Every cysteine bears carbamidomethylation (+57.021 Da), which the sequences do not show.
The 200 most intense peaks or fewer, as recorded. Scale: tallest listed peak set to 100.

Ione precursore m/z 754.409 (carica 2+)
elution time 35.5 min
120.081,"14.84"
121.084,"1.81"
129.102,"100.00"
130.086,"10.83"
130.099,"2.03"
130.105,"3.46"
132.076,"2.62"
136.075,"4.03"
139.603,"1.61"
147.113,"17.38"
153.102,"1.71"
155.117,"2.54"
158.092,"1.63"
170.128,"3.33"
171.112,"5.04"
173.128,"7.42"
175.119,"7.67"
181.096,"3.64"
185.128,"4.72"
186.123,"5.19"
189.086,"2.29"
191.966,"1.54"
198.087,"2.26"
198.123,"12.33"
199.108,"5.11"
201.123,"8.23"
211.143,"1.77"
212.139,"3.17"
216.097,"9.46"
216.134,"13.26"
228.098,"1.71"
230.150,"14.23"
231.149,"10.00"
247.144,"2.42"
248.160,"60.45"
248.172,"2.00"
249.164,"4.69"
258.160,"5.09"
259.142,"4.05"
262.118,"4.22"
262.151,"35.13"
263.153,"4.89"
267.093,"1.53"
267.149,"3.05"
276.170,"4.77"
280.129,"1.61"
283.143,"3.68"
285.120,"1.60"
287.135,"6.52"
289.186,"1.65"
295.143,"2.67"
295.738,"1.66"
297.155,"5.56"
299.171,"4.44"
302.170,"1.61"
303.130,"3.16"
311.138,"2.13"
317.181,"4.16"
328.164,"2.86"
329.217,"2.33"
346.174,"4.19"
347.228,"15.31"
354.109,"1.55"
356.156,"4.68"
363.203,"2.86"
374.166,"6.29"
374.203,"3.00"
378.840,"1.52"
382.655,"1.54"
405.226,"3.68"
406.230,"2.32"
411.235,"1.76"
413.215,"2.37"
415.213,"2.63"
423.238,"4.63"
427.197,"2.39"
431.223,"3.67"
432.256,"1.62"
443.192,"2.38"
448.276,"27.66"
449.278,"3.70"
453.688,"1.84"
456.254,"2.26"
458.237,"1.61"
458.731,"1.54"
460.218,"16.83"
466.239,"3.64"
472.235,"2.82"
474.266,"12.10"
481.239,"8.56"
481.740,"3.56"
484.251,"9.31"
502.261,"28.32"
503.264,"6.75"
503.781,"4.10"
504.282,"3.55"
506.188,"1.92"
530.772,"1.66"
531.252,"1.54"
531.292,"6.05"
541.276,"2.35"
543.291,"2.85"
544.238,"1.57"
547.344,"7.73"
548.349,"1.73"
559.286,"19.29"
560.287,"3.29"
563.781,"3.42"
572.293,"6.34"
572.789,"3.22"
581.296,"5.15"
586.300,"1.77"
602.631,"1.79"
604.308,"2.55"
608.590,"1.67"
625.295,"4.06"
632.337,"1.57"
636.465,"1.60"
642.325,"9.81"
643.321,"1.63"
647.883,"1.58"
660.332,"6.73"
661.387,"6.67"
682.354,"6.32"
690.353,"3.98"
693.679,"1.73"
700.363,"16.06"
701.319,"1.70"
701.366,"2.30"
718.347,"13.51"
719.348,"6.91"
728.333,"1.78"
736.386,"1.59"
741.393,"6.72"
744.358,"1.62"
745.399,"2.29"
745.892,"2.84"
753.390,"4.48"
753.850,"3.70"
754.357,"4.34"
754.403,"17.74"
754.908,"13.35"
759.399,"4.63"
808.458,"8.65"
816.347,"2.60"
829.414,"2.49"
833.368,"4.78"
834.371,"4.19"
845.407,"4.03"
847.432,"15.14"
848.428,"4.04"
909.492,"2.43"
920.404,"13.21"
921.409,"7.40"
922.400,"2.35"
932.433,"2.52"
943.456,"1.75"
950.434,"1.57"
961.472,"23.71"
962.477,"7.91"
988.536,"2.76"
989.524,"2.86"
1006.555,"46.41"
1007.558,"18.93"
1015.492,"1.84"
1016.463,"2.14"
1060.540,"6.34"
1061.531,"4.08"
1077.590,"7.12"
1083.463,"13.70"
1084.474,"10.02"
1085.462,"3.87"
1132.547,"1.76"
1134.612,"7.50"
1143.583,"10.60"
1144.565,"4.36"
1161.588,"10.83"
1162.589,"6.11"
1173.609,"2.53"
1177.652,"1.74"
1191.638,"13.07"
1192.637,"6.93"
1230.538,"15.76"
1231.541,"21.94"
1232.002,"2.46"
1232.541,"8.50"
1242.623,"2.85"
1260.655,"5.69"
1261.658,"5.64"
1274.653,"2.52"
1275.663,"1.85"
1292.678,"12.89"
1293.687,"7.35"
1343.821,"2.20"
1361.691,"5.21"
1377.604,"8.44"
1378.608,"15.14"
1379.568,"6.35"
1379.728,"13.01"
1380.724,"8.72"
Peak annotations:
* 120.081 = imm F
* 121.084 = imm F isotope
* 129.102 = y1-H2O
* 130.086 = y1-NH3
* 130.105 = y1-H2O isotope
* 147.113 = y1
* 173.128 = int(VT-CO)
* 189.086 = int(ST)
* 198.087 = int(TGG-H2O)
* 198.123 = b2-H2O
* 199.108 = b2-NH3
* 201.123 = int(VT)
* 216.097 = int(TGG)
* 216.134 = b2
* 230.150 = y2-H2O
* 248.160 = y2
* 249.164 = y2 isotope
* 262.118 = int(FN)
* 287.135 = int(TGGA)
* 289.186 = a3
* 299.171 = b3-H2O
* 302.170 = int(TVT)
* 303.130 = int(STGG)
* 317.181 = b3
* 328.164 = int(PTF-H2O)
* 329.217 = y3-H2O
* 346.174 = int(PTF)
* 347.228 = y3
* 374.203 = b4
* 413.215 = b5-H2O
* 415.213 = b9-H2O²⁺
* 431.223 = b5
* 448.276 = y4
* 449.278 = y4 isotope
* 460.218 = int(PTFN)
* 472.235 = b10-H2O²⁺
* 474.266 = a6
* 481.239 = b10²⁺
* 481.740 = b10²⁺ isotope
* 484.251 = b6-H2O
* 502.261 = b6
* 503.264 = b6 isotope
* 503.781 = y9²⁺
* 504.282 = y9²⁺ isotope
* 530.772 = b11²⁺
* 547.344 = y5
* 548.349 = y5 isotope
* 559.286 = int(PTFNV)
* 560.287 = int(PTFNV) isotope
* 572.293 = b12-H2O²⁺
* 572.789 = b12-H2O²⁺ isotope
* 581.296 = b12²⁺
* 660.332 = int(PTFNVT)
* 661.387 = y6
* 682.354 = b8-H2O
* 700.363 = b8
* 701.366 = b8 isotope
* 745.399 = precursor-H2O²⁺
* 745.892 = precursor-NH3²⁺
* 754.403 = precursor²⁺
* 754.908 = precursor²⁺ isotope
* 808.458 = y7
* 829.414 = b9-H2O
* 847.432 = b9
* 848.428 = b9 isotope
* 943.456 = b10-H2O
* 961.472 = b10
* 962.477 = b10 isotope
* 988.536 = y9-H2O
* 989.524 = y9-NH3
* 1006.555 = y9
* 1007.558 = y9 isotope
* 1060.540 = b11
* 1077.590 = y10
* 1134.612 = y11
* 1143.583 = b12-H2O
* 1144.565 = b12-NH3
* 1161.588 = b12
* 1162.589 = b12 isotope
* 1191.638 = y12
* 1192.637 = y12 isotope
* 1260.655 = b13
* 1261.658 = b13 isotope
* 1292.678 = y13
* 1293.687 = y13 isotope
* 1361.691 = b14
Candidates:
1) KSTGGAPTFNVTVTK, probability 0.99
Calculated mass: 1506.8042 Da | Share of listed intensity explained: 63% | Protein: Profilin-1 (PFN1, P07737) | Species: Homo sapiens | Order not fixed by the main ion series: K1-S2, P7-T8

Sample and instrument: Sample source (organism): Homo sapiens. Sample conditions: clinical group: histologically normal; time: adult; material: urinary bladder; extract: basic reversed-phase peptide fractionation; method: basic reversed-phase fractionation, LTQ Orbitrap Elite; fraction: 08. Spectra were acquired by HCD fragmentation.